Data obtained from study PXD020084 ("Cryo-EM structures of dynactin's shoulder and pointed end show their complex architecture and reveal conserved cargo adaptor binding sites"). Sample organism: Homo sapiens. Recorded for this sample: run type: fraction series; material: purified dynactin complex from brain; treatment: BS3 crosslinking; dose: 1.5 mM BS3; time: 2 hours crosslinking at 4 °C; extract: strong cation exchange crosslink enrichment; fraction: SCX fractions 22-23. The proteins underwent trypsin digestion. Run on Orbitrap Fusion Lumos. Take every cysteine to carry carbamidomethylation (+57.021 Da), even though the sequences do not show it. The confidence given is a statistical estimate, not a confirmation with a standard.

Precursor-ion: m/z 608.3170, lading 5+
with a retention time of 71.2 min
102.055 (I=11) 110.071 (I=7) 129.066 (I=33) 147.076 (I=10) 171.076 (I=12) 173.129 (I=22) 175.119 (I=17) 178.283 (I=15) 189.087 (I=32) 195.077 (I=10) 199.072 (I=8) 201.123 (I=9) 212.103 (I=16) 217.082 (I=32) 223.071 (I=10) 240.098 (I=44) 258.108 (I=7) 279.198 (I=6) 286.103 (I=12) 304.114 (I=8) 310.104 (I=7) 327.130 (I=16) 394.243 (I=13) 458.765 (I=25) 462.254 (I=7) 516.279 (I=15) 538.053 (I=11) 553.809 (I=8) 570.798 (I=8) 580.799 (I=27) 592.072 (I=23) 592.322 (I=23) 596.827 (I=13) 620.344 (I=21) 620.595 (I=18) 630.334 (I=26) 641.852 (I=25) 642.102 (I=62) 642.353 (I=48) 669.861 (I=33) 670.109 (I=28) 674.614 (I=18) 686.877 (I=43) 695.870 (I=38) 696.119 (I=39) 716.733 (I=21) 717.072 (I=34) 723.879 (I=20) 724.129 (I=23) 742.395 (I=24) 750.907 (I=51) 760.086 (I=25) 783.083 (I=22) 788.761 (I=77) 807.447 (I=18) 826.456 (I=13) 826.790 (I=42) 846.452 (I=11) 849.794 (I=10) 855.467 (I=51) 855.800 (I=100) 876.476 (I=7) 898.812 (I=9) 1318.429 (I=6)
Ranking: {"EQSESLSELRQHLQLVEDETELLRR": "99%"}
Monoisotopic mass: 3036.5476 Da | Intensity explained: 45% | Backbone bonds with an ion: 15 of 24 | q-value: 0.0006 | Observed mass: 3036.549 Da | Order not shown by the fragments: E1-Q2, S3-E4, S7-E8, L9-H12, T20-E21, L22-R24
Peak annotations: [(175.119, "y1"), (279.198, "y4++"), (394.243, "y6++"), (458.765, "y7++"), (516.279, "y8++"), (580.799, "y9++"), (630.334, "y10++"), (686.877, "y11++"), (750.907, "y12++"), (807.447, "y13++"), (716.733, "y17+++"), (788.761, "y19+++"), (826.456, "y20+++"), (855.467, "y21+++"), (258.108, "b2"), (742.395, "y12-NH3++"), (240.098, "b2-H2O"), (327.130, "b3-H2O"), (102.055, "a1"), (286.103, "SES-H2O internal"), (304.114, "SES internal"), (110.071, "H immonium"), (717.072, "y17+++ 13C"), (855.800, "y21+++ 13C")]